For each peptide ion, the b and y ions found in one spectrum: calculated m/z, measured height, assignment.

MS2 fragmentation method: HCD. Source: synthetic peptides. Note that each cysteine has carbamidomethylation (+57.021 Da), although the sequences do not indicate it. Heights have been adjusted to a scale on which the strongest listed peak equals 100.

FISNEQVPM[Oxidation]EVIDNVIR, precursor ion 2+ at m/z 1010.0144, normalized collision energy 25
1758.87,1 <y15>
1557.79,2 <y13>
1428.75,5 <y12>
1300.69,10 <y11>
1290.60,1 <b11>
1201.62,100 <y10>
1104.57,1 <y9>
957.54,2 <y8>
879.94,3 <y15^2+>
828.49,4 <y7>
818.40,30 <b7>
729.43,9 <y6>
719.34,11 <b6>
616.34,9 <y5>
601.32,5 <y10^2+>
591.28,10 <b5>
501.31,7 <y4>
462.23,2 <b4>
387.27,2 <y3>
348.19,2 <b3>
288.20,4 <y2>
261.16,4 <b2>
175.12,6 <y1>

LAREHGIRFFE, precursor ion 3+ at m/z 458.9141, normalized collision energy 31
905.46,2 <y7>
768.40,29 <y6>
711.38,8 <y5>
664.35,3 <b6>
631.33,100 <y10^2+>
614.34,16 <b10^2+>
607.33,3 <b5>
598.30,8 <y4>
595.81,12 <y9^2+>
540.81,10 <b9^2+>
470.27,4 <b4>
467.27,11 <b8^2+>
453.24,13 <y7^2+>
389.22,2 <b7^2+>
332.68,11 <b6^2+>
304.17,18 <b5^2+>
295.13,3 <y2>
185.13,3 <b2>
148.06,13 <y1>

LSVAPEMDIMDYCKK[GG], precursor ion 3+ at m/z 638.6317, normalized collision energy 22
1317.56,1 <y9>
1186.52,2 <y8>
958.41,9 <y6>
956.48,2 <b9>
900.90,23 <y14^2+>
857.39,39 <y13^2+>
843.39,5 <b8>
827.37,9 <y5>
807.85,46 <y12^2+>
772.33,100 <y11^2+>
728.36,1 <b7>
712.34,4 <y4>
549.28,3 <y3>
536.25,1 <y7^2+>
479.71,2 <y6^2+>
414.19,1 <y5^2+>
371.23,9 <b4>
356.68,2 <y4^2+>
300.19,5 <b3>
261.16,8 <y1>
201.12,15 <b2>

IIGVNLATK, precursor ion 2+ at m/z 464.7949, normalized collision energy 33
815.50,21 <y8>
702.41,100 <y7>
645.39,5 <y6>
546.32,13 <y5>
497.31,2 <b5>
432.28,8 <y4>
319.20,15 <y3>
284.20,4 <b3>
248.16,11 <y2>
227.18,12 <b2>
147.11,11 <y1>

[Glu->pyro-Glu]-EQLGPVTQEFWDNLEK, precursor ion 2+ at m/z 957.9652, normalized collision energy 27
1505.73,21 <y12>
1408.67,8 <y11>
1309.61,100 <y10>
1208.56,30 <y9>
1080.50,37 <y8>
951.46,35 <y7>
838.42,16 <y14^2+>
804.39,15 <y6>
781.88,33 <y13^2+>
753.37,55 <y12^2+>
707.37,11 <b7>
618.31,15 <y5>
606.32,30 <b6>
503.28,12 <y4>
410.20,44 <b4>
353.18,20 <b3>
276.16,15 <y2>
240.10,9 <b2>
147.11,14 <y1>

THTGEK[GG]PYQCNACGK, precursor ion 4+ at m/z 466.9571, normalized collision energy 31
1000.40,10 <y8>
837.33,13 <y7>
768.36,43 <b6>
709.28,58 <y6>
670.30,8 <y10^2+>
658.79,8 <b10^2+>
578.77,21 <b9^2+>
549.23,100 <y9^2+>
526.23,43 <b5>
514.74,62 <b8^2+>
435.20,70 <y4>
433.21,19 <b7^2+>
384.69,42 <b6^2+>
364.16,72 <y3>
355.14,14 <y6^2+>
340.16,29 <b3>
239.11,82 <b2>
204.13,38 <y2>
147.11,14 <y1>

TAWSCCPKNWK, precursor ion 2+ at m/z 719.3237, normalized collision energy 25
1291.53,6 <b10>
1265.56,10 <y9>
1105.46,7 <b9>
1079.48,35 <y8>
992.44,18 <y7>
991.41,4 <b8>
832.41,11 <y6>
766.26,2 <b6>
672.38,17 <y5>
668.80,12 <y10^2+>
646.27,1 <b10^2+>
633.28,100 <y9^2+>
540.24,11 <y8^2+>
496.73,1 <y7^2+>
447.24,7 <y3>
446.20,5 <b4>
359.17,9 <b3>
333.19,8 <y2>
173.09,9 <b2>
147.11,8 <y1>

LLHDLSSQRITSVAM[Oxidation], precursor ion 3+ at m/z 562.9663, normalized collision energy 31
1351.73,1 <b12>
761.42,20 <b14^2+>
725.90,18 <b13^2+>
679.38,2 <b6>
676.37,41 <b12^2+>
632.85,16 <b11^2+>
604.82,2 <y11^2+>
592.35,8 <b5>
582.33,10 <b10^2+>
525.79,9 <b9^2+>
479.26,11 <b4>
423.19,1 <y4>
364.23,18 <b3>
336.16,1 <y3>
237.09,55 <y2>
227.18,4 <b2>
166.05,100 <y1>

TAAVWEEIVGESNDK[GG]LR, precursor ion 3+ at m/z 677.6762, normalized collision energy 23
1131.58,12 <y9>
1032.51,21 <y8>
975.49,4 <y7>
929.97,67 <y15^2+>
900.45,8 <b8>
894.45,33 <y14^2+>
872.41,4 <b15^2+>
844.92,100 <y13^2+>
759.41,6 <y5>
751.88,25 <y12^2+>
687.35,6 <y11^2+>
622.83,3 <y10^2+>
566.29,7 <y9^2+>
529.28,4 <b5>
516.76,9 <y8^2+>
343.20,20 <b4>
288.20,3 <y2>
244.13,33 <b3>
175.12,5 <y1>
173.09,31 <b2>

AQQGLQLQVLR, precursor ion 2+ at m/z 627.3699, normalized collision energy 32
1054.64,100 <y9>
926.58,92 <y8>
869.56,20 <y7>
756.47,55 <y6>
628.41,41 <y5>
626.33,1 <b6>
527.82,6 <y9^2+>
515.33,32 <y4>
498.27,3 <b5>
387.27,18 <y3>
385.18,5 <b4>
328.16,11 <b3>
288.20,19 <y2>
200.10,63 <b2>
175.12,20 <y1>